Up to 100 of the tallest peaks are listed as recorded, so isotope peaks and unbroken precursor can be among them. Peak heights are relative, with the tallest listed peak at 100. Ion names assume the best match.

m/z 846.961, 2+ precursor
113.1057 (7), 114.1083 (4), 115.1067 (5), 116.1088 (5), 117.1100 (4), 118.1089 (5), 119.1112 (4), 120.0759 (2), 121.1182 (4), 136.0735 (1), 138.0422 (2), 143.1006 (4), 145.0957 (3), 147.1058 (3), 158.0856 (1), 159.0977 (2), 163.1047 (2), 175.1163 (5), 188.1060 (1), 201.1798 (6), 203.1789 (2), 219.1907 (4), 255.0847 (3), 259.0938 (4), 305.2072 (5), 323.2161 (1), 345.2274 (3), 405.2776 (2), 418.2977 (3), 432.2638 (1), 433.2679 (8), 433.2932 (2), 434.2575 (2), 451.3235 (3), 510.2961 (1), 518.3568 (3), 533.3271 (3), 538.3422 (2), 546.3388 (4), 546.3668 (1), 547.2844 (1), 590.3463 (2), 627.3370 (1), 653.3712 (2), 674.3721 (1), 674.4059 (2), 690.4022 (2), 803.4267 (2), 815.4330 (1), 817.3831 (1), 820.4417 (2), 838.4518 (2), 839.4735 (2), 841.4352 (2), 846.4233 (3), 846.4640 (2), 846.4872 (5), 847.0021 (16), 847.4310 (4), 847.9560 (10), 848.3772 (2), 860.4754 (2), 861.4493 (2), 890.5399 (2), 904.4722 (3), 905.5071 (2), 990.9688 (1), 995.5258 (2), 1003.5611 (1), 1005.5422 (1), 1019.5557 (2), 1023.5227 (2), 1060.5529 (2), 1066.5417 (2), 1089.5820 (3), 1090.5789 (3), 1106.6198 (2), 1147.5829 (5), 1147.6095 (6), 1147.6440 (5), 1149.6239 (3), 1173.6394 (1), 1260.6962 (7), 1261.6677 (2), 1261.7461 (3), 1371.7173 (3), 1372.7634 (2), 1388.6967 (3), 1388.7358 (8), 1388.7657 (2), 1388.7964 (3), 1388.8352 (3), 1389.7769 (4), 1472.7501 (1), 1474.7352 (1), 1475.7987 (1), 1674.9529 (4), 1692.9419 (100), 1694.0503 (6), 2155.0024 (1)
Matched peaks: y1 +R (175.1163) | y3 +AV (345.2274) | y6 +SIE (674.3721) | y7 +E (803.4267) | y8 +T (904.4722) | y9 +V (1003.5611) | y11 +GS (1147.5829) | y12 +I (1260.6962) | b1 +(itraq8)-Q (433.2679) | b2 +I (546.3668) | b4 +GS (690.4022) | b6 +VT (890.5399) | b7 +E (1019.5557) | b8 +S (1106.6198) | b8-NH3 (1089.5820) | a1 (405.2776) | a2 (518.3568) | precursor-NH3^2 (838.4518) | precursor (1692.9419) | reporter ion (113.1057) | reporter ion (114.1083) | reporter ion (115.1067) | reporter ion (116.1088) | reporter ion (117.1100) | reporter ion (118.1089) | reporter ion (119.1112) | reporter ion (121.1182) | b8-NH3 isotope (1090.5789)
Top candidate: (itraq8)-QIGSVTESIEAVR
Reliability: 0.99
Close rivals: none found
Chemical formula: C65[13C]7H125N20[15N]O25; Cleavages seen: 9 of 12; Neutral mass: 1691.907 Da; Termini: one end was not made by the enzyme; Stretches of unproven order: G3-S4, I9-E10, A11-V12

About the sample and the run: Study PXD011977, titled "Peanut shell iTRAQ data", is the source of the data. The sample was sourced from Arachis hypogaea. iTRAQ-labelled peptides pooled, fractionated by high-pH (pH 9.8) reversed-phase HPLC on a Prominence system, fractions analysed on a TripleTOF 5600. Sample details: run type: fraction series; material: shell; extract: high-pH reversed-phase peptide fraction; itraq channels: mixed treatment conditions. The protein sample was treated with trypsin for digestion. Spectra were acquired on TripleTOF 5600.